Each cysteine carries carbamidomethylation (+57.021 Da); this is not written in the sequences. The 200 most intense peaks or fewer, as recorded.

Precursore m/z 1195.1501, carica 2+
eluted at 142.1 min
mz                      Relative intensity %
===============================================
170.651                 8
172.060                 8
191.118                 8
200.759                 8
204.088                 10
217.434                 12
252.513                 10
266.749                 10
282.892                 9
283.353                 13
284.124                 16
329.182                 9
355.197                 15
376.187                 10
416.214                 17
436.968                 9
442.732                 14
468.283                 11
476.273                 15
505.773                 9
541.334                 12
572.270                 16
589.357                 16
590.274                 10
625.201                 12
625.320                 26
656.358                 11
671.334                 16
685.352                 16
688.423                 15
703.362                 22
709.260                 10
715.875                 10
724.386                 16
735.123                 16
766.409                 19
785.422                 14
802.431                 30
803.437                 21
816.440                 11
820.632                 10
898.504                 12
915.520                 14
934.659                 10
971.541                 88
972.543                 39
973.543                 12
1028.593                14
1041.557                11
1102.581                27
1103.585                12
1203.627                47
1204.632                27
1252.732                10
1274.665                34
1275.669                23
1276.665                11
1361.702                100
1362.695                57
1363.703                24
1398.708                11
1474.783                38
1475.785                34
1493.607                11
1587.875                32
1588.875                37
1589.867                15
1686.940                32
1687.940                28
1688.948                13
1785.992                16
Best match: LSSSTQVVLLSATMPADVLEVTK [99%]
Chemical formula: C104H181N25O36S
Monoisotopic mass: 2388.2822 Da
Precursor mass error: +1.5 ppm
Matched intensity: 71%
Measured neutral mass: 2388.286 Da
Order not shown by the fragments: L1-Q6, P15-D17, E20-K23
Assigned peaks: 476.27 [y4], 589.36 [y5], 688.42 [y6], 971.54 [y9], 1102.58 [y10], 1203.63 [y11], 1274.67 [y12], 1361.70 [y13], 1474.78 [y14], 1587.88 [y15], 1686.94 [y16], 1785.99 [y17], 703.36 [b7], 802.43 [b8], 915.52 [b9], 1028.59 [b10], 785.42 [y15-H2O^2+], 685.35 [b7-H2O], 284.12 [int. PAD], 329.18 [int. TQV], 416.21 [int. STQV], 625.32 [int. PADVLE], 803.44 [b8 13C], 972.54 [y9 13C], 973.54 [y9 13C2], 1103.59 [y10 13C], 1204.63 [y11 13C], 1275.67 [y12 13C], 1276.67 [y12 13C2], 1362.70 [y13 13C], 1363.70 [y13 13C2], 1475.79 [y14 13C], 1588.88 [y15 13C], 1589.87 [y15 13C2], 1687.94 [y16 13C], 1688.95 [y16 13C2]

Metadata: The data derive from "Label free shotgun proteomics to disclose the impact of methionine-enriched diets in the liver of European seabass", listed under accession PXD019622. This sample is of Dicentrarchus labrax origin. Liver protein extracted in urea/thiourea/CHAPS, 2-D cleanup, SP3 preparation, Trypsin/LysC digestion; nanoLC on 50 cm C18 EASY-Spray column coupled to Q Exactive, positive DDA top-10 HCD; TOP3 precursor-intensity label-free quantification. Recorded for this sample: material: liver; time: 85 days of feeding. The protease used was trypsin. Which instrument? Q Exactive.